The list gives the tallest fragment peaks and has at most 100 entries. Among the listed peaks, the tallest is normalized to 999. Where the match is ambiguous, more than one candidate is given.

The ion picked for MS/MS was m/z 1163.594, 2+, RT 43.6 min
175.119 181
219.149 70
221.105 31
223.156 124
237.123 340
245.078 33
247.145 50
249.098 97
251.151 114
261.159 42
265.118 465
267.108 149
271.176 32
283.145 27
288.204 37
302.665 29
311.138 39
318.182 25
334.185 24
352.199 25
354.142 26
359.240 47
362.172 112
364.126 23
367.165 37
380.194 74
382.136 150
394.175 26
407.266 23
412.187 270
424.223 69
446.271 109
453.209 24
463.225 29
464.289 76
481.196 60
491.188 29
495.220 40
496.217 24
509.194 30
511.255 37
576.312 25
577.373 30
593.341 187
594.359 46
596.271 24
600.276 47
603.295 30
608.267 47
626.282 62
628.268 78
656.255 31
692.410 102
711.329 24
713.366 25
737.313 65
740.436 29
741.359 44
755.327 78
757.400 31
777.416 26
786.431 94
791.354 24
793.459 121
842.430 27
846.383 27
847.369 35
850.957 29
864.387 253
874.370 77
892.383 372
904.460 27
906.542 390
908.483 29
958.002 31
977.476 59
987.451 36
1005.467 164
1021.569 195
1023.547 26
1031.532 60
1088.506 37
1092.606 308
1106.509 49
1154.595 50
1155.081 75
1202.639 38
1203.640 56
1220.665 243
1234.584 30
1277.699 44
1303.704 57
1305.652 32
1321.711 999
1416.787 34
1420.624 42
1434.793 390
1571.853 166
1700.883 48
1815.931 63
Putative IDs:
* TYFVDEHITQADLTVFSALR	very strong
Modified residues: none
Calculated monoisotopic mass: 2325.1641 Da
Share of listed intensity explained: 84%
Bond coverage: 18 of 19
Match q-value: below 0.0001
Species: Echinococcus multilocularis
Annotation: 175.119 y1+; 288.204 y2+; 359.240 y3+; 446.271 y4+; 593.341 y5+; 692.410 y6+; 793.459 y7+; 906.542 y8+; 1021.569 y9+; 1092.606 y10+; 1220.665 y11+; 1321.711 y12+; 1434.793 y13+; 1571.853 y14+; 786.431 y14++; 850.957 y15++; 1815.931 y16+; 958.002 y17++; 1031.532 y18++; 265.118 b2+; 412.187 b3+; 511.255 b4+; 626.282 b5+; 755.327 b6+; 892.383 b7+; 1005.467 b8+; 1106.509 b9+; 1234.584 b10+; 271.176 y2-NH3+; 576.312 y5-NH3+; 1203.640 y11-NH3+; 1303.704 y12-H2O+; 1416.787 y13-H2O+; 394.175 b3-H2O+; 608.267 b5-H2O+; 737.313 b6-H2O+; 874.370 b7-H2O+; 987.451 b8-H2O+; 1088.506 b9-H2O+; 237.123 a2+; 864.387 a7+; 977.476 a8+; 1154.595 parent-H2O++; 1155.081 parent-NH3++; 219.149 internal FV-CO; 223.156 internal HI-CO; 245.078 internal DE; 247.145 internal FV; 249.098 internal EH-H2O; 251.151 internal HI; 267.108 internal EH; 283.145 internal YF-CO; 311.138 internal YF; 334.185 internal HIT-H2O; 352.199 internal HIT; 362.172 internal FVD; 364.126 internal DEH-H2O; 380.194 internal EHI; 382.136 internal DEH; 495.220 internal DEHI

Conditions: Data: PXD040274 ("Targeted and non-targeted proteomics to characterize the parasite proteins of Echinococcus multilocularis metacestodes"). The sample was sourced from Echinococcus multilocularis. Recorded for this sample: material: metacestode vesicle tissue; method: nanoLC C18, Q Exactive, data-dependent label-free. Cleavage enzyme: trypsin. Fragment ions were generated by HCD.